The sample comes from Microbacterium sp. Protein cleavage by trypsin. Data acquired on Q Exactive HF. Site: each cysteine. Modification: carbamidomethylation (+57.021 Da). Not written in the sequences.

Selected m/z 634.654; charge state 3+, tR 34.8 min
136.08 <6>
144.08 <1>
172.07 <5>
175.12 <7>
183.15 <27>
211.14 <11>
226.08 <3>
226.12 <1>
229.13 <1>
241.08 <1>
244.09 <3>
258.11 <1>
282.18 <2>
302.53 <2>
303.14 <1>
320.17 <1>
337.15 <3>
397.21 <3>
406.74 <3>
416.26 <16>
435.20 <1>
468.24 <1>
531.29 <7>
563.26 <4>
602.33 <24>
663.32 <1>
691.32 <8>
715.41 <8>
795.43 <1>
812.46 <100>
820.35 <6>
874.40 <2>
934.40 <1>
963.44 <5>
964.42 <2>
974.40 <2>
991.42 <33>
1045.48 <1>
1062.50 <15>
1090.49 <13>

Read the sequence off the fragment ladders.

At charge 3+, a precursor m/z of 634.654 gives a neutral mass of 1900.940 Da.

Beginning at water plus a proton (19.018), read the y ions from the C-terminus:
y1 175.12: +156.10 = R
y? 416.26: +241.14 = a gap that fits L/I + Q (order open)
y? 531.29: +115.03 = D
y? 602.33: +71.04 = A
y? 715.41: +113.08 = L/I
y? 812.46: +97.05 = P
From the last y ion to the whole peptide (MH+): 1089.49 = an unassigned stretch

b series, N-terminal residue first, counted from a proton (1.007):
b2 320.17: +319.16 = a gap that fits R + Y (order open)
b3 435.20: +115.03 = D
b? 563.26: +128.06 = a gap that fits Q, or A + G (order open)
b? 691.32: +128.06 = Q
b? 820.35: +129.03 = E
b? 934.40: +114.05 = N
b? 991.42: +57.02 = G
b? 1090.49: +99.07 = V

The steps fix (319.16 Da)D(128.06 Da)QENGVPLAD(241.14 Da)R, where a mass stands for residues that they leave open. Leu and Ile weigh the same, so both are written L.

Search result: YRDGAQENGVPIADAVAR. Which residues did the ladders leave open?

319.16 Da is YR, whose residues add up to 319.164.
128.06 Da is GA, whose residues add up to 128.059.
241.14 Da is AVA, whose residues add up to 241.143.
Its calculated mass is 1900.939 Da, and the precursor gives 1900.940.

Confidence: 99%
Assignments:
812.46 → y8
991.42 → b9
183.15 → internal-PI-CO
602.33 → y6
416.26 → y4
1062.50 → a10
1090.49 → b10
211.14 → internal-PI
691.32 → b6
715.41 → y7
531.29 → y5
175.12 → y1
136.08 → immonium Y
820.35 → b7
172.07 → internal-NG
563.26 → b5
397.21 → internal-PIAD
226.08 → internal-EN-H2O
244.09 → internal-EN
406.74 → y8++
282.18 → internal-PIA
974.40 → b9-NH3
258.11 → internal-QE
303.14 → b2-NH3
795.43 → y8-NH3
320.17 → b2
468.24 → internal-PIADA
229.13 → y2-NH3
144.08 → internal-NG-CO
934.40 → b8
663.32 → a6
435.20 → b3